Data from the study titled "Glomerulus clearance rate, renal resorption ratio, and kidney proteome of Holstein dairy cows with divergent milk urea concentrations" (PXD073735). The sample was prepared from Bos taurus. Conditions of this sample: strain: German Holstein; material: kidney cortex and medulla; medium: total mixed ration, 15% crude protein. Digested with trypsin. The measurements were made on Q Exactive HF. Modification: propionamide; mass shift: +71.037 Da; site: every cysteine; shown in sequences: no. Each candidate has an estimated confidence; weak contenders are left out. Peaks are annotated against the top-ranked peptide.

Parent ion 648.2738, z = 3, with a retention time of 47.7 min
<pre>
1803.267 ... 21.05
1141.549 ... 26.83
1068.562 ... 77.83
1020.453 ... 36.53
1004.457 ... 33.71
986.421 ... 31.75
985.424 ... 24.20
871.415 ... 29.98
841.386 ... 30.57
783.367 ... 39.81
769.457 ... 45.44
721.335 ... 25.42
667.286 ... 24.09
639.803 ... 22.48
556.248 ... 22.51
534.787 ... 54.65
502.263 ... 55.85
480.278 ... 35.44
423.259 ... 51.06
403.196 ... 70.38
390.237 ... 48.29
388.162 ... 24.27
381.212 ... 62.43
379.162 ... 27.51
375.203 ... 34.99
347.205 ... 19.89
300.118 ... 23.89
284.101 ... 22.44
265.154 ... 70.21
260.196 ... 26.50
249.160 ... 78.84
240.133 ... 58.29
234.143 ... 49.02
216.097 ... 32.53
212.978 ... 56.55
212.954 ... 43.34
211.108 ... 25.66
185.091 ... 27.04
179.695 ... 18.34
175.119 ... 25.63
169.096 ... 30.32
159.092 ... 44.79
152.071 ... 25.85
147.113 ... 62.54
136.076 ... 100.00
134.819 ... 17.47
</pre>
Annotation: 147.113 y1 | 159.092 imm(W) | 234.143 y2 | 284.101 b2-NH3 | 381.212 y3 | 388.162 b3 | 480.278 y4 | 556.248 b5 | 667.286 b6-H2O | 783.367 y6 | 985.424 y8
Peptide: WNSPAEEGSSDCEVFSK
P(correct): 99%
Elemental formula: C82H119N21O32S; Precursor error: -2.8 ppm; Source protein: Heat shock 70 kDa protein 4 (HSPA4, E1BBY7); Protein positions: 406-422; Organism: Bos taurus; Order not shown by the fragments: W1-S3, P4-A5, E6-S9, S10-D11, C12-E13